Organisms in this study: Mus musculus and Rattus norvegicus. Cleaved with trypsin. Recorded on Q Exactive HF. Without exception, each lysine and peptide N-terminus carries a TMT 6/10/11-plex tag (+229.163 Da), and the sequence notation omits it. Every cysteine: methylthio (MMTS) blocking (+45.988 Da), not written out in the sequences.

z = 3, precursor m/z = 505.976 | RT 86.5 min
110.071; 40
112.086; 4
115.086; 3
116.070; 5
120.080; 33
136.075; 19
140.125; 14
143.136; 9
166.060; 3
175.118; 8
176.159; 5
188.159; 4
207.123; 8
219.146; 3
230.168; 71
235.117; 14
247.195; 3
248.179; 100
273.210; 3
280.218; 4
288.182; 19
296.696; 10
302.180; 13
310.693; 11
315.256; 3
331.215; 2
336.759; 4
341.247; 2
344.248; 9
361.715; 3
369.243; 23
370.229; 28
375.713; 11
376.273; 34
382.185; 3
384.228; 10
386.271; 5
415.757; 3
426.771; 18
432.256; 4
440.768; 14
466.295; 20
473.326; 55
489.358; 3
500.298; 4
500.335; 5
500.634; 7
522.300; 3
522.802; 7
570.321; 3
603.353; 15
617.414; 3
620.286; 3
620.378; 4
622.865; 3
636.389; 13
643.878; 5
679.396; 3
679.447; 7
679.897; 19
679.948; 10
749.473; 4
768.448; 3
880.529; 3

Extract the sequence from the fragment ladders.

Precursor neutral mass is 1514.906 Da (m/z 505.976, charge state 3+).

Start at 19.018 (water plus a proton) and follow the y series from the C-terminus:
y1 376.273: +357.255 = K(+229.16)
y2 473.326: +97.053 = P
y3 636.389: +163.063 = Y
y4 749.473: +113.084 = L/I
Difference between MH+ and the last y ion: 766.44 = a gap, not read here

Start at 1.007 (a proton) and follow the b series from the N-terminus:
b1 386.271: +385.264 = R with the terminal +229.16
b3 620.378: +234.107 = a mass that would fit A + Y, or F + S, or H + P
b5 880.529: +260.151 = a mass that would fit F + L/I
MH+ minus water minus the last b ion: 617.37 = a gap, not read here

b 620.378 plus y 749.473 differs from the neutral mass plus two protons by 147.07 = F

Partial sequence: R<234.107>FLYPK. Each L may be isoleucine.

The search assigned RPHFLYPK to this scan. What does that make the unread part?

PH weighs 234.112, for the gap of 234.107.
Its calculated mass is 1514.913 Da, and the precursor gives 1514.906.

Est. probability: 0.99
Labelled peaks: 110.071 = imm. H, 112.086 = imm. R-17, 120.080 = imm. F, 136.075 = imm. Y, 207.123 = internal PH-28, 230.168 = intact tag, 235.117 = internal PH, 302.180 = b3-17^2, 310.693 = b3^2, 375.713 = b4-17^2, 376.273 = y1, 382.185 = internal PHF, 384.228 = b4^2, 386.271 = b1, 432.256 = b5-17^2, 440.768 = b5^2, 466.295 = b2-17, 473.326 = y2, 500.298 = prec-17^3, 500.634 = prec-17^3 M+1, 522.300 = b6^2, 603.353 = b3-17, 620.378 = b3, 636.389 = y3, 749.473 = y4, 880.529 = b5